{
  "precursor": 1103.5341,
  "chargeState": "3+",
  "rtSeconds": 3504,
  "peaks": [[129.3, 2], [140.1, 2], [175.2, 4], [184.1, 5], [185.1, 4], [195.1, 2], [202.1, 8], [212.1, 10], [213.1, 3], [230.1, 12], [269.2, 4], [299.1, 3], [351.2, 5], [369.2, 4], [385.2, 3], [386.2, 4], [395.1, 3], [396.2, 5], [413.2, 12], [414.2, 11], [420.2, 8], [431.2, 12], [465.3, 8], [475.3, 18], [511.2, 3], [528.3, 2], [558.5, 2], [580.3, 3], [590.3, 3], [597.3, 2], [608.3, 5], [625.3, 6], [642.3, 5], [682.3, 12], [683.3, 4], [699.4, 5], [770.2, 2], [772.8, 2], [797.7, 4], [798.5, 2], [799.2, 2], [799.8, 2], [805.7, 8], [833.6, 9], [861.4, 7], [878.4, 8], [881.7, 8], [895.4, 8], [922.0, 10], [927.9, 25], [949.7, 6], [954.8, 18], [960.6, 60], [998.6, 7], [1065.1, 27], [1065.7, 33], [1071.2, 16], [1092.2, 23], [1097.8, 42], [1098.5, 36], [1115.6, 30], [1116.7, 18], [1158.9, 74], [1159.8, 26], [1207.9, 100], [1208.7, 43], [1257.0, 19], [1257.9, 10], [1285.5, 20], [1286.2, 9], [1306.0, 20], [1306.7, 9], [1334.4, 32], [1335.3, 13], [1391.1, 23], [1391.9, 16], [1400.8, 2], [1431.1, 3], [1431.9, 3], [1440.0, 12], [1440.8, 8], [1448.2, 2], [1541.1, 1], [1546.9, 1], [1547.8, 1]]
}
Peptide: QTSNPNGPVPQYQTTTRVGS[Phospho]PLTLTDAQTR
Chance of being right: 70%
Next best: QTSNPNGPVPQY[Phospho]QTTTRVGSPLTLTDAQTR (confidence 10%)
Too few site-determining ions to place the modification firmly.
Precursor neutral mass: 3307.580 Da
Explained peaks (best match): 175.2 y1 | 202.1 a2 | 212.1 b2-H2O | 230.1 b2 | 299.1 b3-H2O | 386.2 y3-H2O | 413.2 b4-H2O | 431.2 b4 | 475.3 y4 | 511.2 b5-NH3 | 528.3 b5 | 558.5 y10++ | 590.3 y5 | 625.3 b6-NH3 | 642.3 b6 | 682.3 b7-NH3 | 683.3 b7-NH3 13C | 699.4 b7 | 805.7 y21+++ | 878.4 b9-NH3 | 895.4 b9 | 949.7 y17++ | 960.6 y26+++ | 1071.2 parent-H3PO4+++ | 1115.6 y10 | 1116.7 y10 13C | 1158.9 y20++ | 1207.9 y21++ | 1257.0 y22++ or y23-H3PO4++ | 1285.5 y24-H3PO4++ | 1306.0 y23++ | 1334.4 y24++ | 1391.1 y25++ or y26-H3PO4++ | 1440.0 y26++

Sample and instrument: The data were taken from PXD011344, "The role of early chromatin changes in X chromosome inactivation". The biological material was derived from Mus musculus. Conditions of this sample: strain: TX1072 female embryonic stem cell line or derived clone; material: embryonic stem cell nuclear extract; extract: anti-FLAG immunoprecipitation, on-bead digest. Protease: trypsin. Mass spectrometer: Orbitrap Fusion. Fragmentation method: HCD. Fragment tolerance: 0.5 m/z.